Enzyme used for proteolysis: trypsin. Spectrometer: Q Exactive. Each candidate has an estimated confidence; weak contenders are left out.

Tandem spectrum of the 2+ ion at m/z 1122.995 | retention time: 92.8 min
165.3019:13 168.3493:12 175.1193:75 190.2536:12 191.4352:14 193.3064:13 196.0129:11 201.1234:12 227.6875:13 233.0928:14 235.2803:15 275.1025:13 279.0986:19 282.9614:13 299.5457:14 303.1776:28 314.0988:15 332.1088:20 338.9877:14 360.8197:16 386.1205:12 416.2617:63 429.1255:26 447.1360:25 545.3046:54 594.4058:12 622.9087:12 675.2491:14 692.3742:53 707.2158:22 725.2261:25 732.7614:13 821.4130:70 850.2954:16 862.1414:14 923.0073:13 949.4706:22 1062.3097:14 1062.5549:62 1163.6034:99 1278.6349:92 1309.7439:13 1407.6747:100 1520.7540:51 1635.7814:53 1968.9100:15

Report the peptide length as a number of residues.
18 amino acid residues.

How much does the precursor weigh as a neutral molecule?
2243.975 Da, from (m/z − 1.00728) × 2.

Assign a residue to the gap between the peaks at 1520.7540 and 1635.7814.
Observed difference: 115.0274. Matching residue: aspartate (D). Residue mass: 115.0269.

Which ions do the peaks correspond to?
175.12 y1 +R
303.18 y2 +Q
416.26 y3 +I
545.30 y4 +E
692.37 y5 +F
821.41 y6 +E
949.47 y7 +Q
1062.55 y8 +L
1163.60 y9 +T
1278.63 y10 +D
1407.67 y11 +E
1520.75 y12 +L
1635.78 y13 +D
279.10 b2 +YD
725.23 b6
707.22 b6-H2O
314.10 DDT-H2O internal
332.11 DDT internal
447.14 DDDT internal

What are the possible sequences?
YDDDTDLEDTLQEFEIQR 0.99

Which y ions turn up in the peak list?
y1, y2, y3, y4, y5, y6, y7, y8, y9, y10, y11, y12 and y13.

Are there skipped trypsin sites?
None.

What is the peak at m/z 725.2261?
Ion b6 is the peak at m/z 725.2261: the first 6 residues (YDDDTD), charge 1+.

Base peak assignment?
The m/z 1407.6747 peak is y11, meaning the last 11 residues (EDTLQEFEIQR), charge 1+.